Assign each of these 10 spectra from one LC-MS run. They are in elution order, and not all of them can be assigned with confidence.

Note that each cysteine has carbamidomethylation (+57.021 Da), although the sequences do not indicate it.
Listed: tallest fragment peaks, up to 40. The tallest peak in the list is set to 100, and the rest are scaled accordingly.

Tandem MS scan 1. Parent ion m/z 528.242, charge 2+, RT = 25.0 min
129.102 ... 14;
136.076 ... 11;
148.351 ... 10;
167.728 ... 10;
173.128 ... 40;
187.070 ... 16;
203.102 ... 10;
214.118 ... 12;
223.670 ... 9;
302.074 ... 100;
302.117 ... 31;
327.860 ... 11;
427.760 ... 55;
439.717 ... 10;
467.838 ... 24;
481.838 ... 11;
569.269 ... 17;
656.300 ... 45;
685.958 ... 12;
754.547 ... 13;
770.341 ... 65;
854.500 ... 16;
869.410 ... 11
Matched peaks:
569.269,y5
656.300,y6 +S
770.341,y7 +N
869.410,y8 +V
187.070,b2 +AD
136.076,immonium Y
Candidate: ADVNSSYGSR - 90%
PTMs: none; Species: Liquorilactobacillus hordei; Neutral mass: 1054.469 Da; Order taken from the database: A1-D2, S6-R10

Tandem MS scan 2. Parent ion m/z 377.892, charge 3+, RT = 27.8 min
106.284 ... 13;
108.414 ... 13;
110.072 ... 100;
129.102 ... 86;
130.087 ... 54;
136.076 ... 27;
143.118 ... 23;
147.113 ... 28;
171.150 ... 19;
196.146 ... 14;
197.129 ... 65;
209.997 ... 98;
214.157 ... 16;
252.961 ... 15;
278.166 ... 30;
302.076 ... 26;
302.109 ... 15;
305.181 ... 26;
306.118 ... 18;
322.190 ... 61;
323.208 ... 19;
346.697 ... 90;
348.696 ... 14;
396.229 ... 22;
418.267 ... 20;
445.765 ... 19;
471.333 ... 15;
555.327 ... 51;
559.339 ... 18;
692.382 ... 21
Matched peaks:
147.113,y1 +K
305.181,y3 +SA
418.267,y4 +I
555.327,y5 +H
278.166,y5^2
692.382,y6 +H
346.697,y6^2
396.229,y7^2 +V
445.765,y8^2 +V
129.102,y1-18
130.087,y1-17
323.208,b3-18
559.339,b5-18
348.696,b6-18^2
214.157,a2
110.072,immonium H
Candidate: QLVVHHISAK - 99%
PTMs: none; Species: Liquorilactobacillus hordei; Neutral mass: 1130.654 Da; Order taken from the database: Q1-L2, S8-A9

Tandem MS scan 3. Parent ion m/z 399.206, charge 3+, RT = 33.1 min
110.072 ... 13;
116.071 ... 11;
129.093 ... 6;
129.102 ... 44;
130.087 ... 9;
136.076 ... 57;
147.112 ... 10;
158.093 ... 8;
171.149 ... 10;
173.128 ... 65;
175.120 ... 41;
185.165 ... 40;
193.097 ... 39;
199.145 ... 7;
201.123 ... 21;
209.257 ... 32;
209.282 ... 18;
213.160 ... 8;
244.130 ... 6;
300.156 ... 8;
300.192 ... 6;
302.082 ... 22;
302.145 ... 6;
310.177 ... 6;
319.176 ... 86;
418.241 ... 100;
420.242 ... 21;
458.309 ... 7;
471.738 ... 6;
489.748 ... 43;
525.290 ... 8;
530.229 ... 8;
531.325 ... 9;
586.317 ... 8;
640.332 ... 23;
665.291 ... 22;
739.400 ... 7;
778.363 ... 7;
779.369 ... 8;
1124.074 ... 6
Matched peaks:
175.120,y1 +R
319.176,y3 +GS
418.241,y4 +V
531.325,y5 +L
665.291,b6
778.363,b7 +L
158.093,y1-17
302.145,y3-17
244.130,int VGS
136.076,immonium Y
Candidate: SNKDGYLVGSR - 90%
PTMs: none; Species: Liquorilactobacillus nagelii; Neutral mass: 1194.596 Da; Order taken from the database: S1-Y6, G9-S10

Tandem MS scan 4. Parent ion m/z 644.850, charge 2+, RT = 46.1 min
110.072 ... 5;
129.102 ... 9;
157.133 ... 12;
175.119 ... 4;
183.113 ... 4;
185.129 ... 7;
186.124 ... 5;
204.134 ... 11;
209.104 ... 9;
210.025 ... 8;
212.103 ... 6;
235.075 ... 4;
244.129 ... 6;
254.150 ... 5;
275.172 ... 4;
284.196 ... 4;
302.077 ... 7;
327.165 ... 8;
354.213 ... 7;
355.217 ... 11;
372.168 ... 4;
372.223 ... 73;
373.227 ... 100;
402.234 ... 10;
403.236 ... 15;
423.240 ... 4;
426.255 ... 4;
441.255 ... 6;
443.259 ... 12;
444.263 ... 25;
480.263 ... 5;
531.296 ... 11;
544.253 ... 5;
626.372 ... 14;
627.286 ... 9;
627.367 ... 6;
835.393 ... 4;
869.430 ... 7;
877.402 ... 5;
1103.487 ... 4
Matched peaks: none made
Candidate: no confident match
Neutral mass: 1287.685 Da

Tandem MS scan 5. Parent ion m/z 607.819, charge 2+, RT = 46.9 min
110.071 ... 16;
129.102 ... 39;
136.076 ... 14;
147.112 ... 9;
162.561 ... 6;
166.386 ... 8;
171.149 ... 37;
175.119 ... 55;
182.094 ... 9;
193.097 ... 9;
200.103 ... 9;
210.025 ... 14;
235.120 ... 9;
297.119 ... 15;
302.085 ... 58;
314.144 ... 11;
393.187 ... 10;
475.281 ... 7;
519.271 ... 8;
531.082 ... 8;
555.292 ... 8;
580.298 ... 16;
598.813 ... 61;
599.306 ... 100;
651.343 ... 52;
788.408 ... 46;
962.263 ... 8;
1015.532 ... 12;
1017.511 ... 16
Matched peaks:
175.119,y1 +R
580.298,y4 +LYE
651.343,y5 +A
788.408,y6 +H
1015.532,y8 +NL
200.103,b2 +QA
314.144,b3 +N
182.094,b2-18
297.119,b3-17
598.813,prec-18^2
599.306,prec-17^2
110.071,immonium H
136.076,immonium Y
Candidate: QANLHALYER - 99%
PTMs: none; Neutral mass: 1213.623 Da; Order taken from the database: Q1-A2, L7-E9

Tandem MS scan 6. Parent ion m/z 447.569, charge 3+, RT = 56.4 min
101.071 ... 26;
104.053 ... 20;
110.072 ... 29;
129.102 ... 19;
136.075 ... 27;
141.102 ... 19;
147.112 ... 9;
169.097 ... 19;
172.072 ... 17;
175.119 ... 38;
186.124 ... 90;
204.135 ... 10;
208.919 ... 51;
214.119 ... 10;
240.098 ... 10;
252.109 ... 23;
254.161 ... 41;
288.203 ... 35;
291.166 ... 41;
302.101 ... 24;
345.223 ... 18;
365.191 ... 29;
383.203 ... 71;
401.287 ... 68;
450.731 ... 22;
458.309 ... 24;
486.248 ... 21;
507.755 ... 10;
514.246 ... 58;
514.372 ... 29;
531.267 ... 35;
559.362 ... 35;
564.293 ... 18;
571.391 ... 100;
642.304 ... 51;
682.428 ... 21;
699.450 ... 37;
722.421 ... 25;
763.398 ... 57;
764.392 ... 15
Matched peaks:
147.112,y1 +K
204.135,y2 +G
291.166,y3 +S
763.398,y7
450.731,y8^2 +H
507.755,y9^2 +N
564.293,y10^2 +I
214.119,b2 +NV
129.102,y1-18
186.124,a2
365.191,int INH
110.072,immonium H
Candidate: NVINHPDFISGK - 99%
PTMs: none; Species: Liquorilactobacillus hordei; Neutral mass: 1339.685 Da; Order taken from the database: N1-V2, P6-I9
Another precursor seems to contribute: RPEMQQGLILR (3+), giving y1 175.119, b2 254.161, y2 288.203, b3 383.203, y3 401.287, b4 514.246, y4 514.372, y5 571.391, b5 642.304, y6 699.450

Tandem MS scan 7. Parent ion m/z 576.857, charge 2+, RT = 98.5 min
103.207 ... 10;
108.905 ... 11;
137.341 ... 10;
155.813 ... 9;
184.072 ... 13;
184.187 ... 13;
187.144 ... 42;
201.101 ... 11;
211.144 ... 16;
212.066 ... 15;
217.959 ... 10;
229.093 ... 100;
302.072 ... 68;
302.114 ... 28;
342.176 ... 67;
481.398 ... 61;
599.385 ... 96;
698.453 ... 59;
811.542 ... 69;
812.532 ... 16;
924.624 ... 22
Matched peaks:
599.385,y5
698.453,y6 +V
811.542,y7 +L
924.624,y8 +L
229.093,b2 +NN
342.176,b3 +L
212.066,b2-17
201.101,a2
211.144,int PL
Candidate: NNLLVPLLTR - 90%
PTMs: none; Species: Liquorilactobacillus hordei; Neutral mass: 1151.699 Da; Order taken from the database: P6-R10

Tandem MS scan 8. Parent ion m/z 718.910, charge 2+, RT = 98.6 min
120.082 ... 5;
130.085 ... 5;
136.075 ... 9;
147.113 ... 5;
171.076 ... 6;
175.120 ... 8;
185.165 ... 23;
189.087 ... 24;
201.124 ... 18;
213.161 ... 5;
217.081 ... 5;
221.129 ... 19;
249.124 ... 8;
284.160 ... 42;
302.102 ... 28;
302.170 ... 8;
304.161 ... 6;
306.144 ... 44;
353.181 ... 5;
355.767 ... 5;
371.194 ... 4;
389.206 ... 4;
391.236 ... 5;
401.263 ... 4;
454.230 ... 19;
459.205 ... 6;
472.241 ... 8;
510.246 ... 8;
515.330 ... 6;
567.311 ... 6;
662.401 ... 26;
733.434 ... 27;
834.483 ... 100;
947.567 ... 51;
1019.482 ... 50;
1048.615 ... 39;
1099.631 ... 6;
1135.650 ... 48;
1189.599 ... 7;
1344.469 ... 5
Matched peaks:
175.120,y1 +R
515.330,y4 +QLV
662.401,y5 +F
733.434,y6 +A
834.483,y7 +T
947.567,y8 +I
1048.615,y9 +T
1135.650,y10 +S
189.087,b2 +TS
302.170,b3 +L
389.206,b4 +S
171.076,b2-18
284.160,b3-18
371.194,b4-18
472.241,b5-18
185.165,int LV-28
201.124,int SL
213.161,int LV
120.082,immonium F
Candidate: TSLSTITAFQLVR - 99%
PTMs: none; Species: Liquorilactobacillus hordei; Neutral mass: 1435.805 Da; Order taken from the database: T1-S2, Q10-V12

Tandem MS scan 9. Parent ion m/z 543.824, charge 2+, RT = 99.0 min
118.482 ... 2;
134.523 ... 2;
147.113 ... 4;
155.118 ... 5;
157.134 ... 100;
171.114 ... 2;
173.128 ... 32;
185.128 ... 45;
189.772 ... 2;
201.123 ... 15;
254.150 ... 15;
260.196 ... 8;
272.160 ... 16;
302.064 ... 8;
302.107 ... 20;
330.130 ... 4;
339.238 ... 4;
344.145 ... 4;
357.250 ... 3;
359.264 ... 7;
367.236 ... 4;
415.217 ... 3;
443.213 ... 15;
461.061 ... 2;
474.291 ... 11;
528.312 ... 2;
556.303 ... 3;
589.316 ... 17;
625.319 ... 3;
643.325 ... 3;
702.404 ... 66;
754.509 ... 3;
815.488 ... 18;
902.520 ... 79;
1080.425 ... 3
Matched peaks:
147.113,y1 +K
260.196,y2 +I
359.264,y3 +V
474.291,y4 +D
589.316,y5 +D
702.404,y6 +L
815.488,y7 +I
902.520,y8 +S
185.128,b2 +AL
272.160,b3 +S
254.150,b3-18
367.236,b4-18
157.134,a2
173.128,int LS-28
201.123,int LS
330.130,int DDV
344.145,int LDD
443.213,int LDDV
Candidate: ALSILDDVIK - 99%
PTMs: none; Species: Liquorilactobacillus hordei; Neutral mass: 1085.633 Da; Order taken from the database: A1-L2

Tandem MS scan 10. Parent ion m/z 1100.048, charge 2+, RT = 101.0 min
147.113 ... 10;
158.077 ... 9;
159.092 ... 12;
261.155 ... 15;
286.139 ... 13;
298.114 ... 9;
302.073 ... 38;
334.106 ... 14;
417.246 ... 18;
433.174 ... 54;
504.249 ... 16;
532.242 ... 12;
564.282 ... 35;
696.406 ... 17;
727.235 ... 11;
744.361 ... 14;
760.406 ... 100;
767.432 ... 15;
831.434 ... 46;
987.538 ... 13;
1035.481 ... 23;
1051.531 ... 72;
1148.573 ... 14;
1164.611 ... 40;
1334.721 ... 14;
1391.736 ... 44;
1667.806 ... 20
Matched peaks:
147.113,y1 +K
261.155,y2 +N
417.246,y4 +GV
564.282,y5 +M[Oxidation]
760.406,y7 +PV
831.434,y8 +A
1051.531,y10 +GY
1164.611,y11 +L
1334.721,y13 +GL
1391.736,y14 +G
286.139,b3 +VGE
433.174,b4 +M[Oxidation]
532.242,b5 +V
1035.481,b10
1148.573,b11 +L
696.406,y7-64
744.361,b7-64
504.249,a5
334.106,int GEM[Oxidation]
Candidate: VGEM[Oxidation]VEFGGLLGYAPVM[Oxidation]GVNK - 99%
PTMs: oxidation on M4 and oxidation on M17; Species: Liquorilactobacillus hordei; Neutral mass: 2198.081 Da; Order taken from the database: V1-E3, E6-F7, G9-L10, G12-Y13, P15-V16, G18-V19

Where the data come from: Label-free proteomics of water kefir lactic acid bacteria (Lactobacillus nagelii and Lactobacillus hordei) grown alone or in co-culture with Saccharomyces cerevisiae, to predict metabolic exchange between bacteria and yeast. Cultures were grown in water kefir medium for 10 h in triplicate; this dataset holds a single-culture L. hordei run. Conditions of this sample: organism: Liquorilactobacillus hordei; strain: TMW 1.1822; material: whole culture cells; treatment: none (single culture); time: 10 hour; medium: water kefir medium. The protease here was trypsin. Setup: Q Exactive HF, HCD.